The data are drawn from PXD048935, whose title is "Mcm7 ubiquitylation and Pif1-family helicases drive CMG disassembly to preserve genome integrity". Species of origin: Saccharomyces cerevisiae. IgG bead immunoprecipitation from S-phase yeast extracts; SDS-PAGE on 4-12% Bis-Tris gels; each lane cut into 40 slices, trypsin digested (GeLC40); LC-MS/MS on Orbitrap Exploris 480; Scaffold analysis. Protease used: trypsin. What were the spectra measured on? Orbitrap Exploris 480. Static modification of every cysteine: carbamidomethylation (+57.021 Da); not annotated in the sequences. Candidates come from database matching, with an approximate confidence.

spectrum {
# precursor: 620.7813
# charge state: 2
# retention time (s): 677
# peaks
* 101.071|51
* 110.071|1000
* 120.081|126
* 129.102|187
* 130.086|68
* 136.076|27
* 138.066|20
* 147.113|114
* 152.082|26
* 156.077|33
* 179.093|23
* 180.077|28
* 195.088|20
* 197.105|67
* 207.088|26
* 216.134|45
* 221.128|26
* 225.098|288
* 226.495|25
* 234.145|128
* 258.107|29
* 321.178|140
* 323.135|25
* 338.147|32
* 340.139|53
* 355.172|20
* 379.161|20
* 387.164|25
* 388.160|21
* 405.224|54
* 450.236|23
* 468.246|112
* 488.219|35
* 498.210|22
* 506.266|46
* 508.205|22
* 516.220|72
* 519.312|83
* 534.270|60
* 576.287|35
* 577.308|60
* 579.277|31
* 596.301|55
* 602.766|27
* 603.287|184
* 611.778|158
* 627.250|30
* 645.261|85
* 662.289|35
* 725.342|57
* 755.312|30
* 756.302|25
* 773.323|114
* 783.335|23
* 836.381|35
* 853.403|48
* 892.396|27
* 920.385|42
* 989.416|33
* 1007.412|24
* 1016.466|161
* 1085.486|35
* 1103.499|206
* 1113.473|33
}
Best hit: HSYQEQFSSK, probability 99%
Formula: C54H77N15O19 | Share of listed intensity explained: 80% | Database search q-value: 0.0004 | Protein's organism: Saccharomyces cerevisiae | Order not fixed by the main ion series: none
Annotated peaks:
Imm-Q	101.071
Imm-H	110.071
Imm-F	120.081
y1-H2O	129.102
y1-NH3	130.086
Imm-Y	136.076
y1	147.113
a2	197.105
b2-H2O	207.088
y2-H2O	216.134
b2	225.098
y2	234.145
internal-QE	258.107
y3	321.178
b5++	323.135
internal-SYQ	379.161
b6++	387.164
b3	388.160
y4-H2O	450.236
y4	468.246
b4-H2O	498.210
internal-SYQE	508.205
b4	516.220
y5-NH3	579.277
y5	596.301
precursor-H2O++	611.778
b5-H2O	627.250
b5	645.261
y6	725.342
b6-H2O	755.312
b6-NH3	756.302
b6	773.323
y7-NH3	836.381
y7	853.403
a7	892.396
b7	920.385
b8-H2O	989.416
b8	1007.412
y8	1016.466
y9-H2O	1085.486
y9	1103.499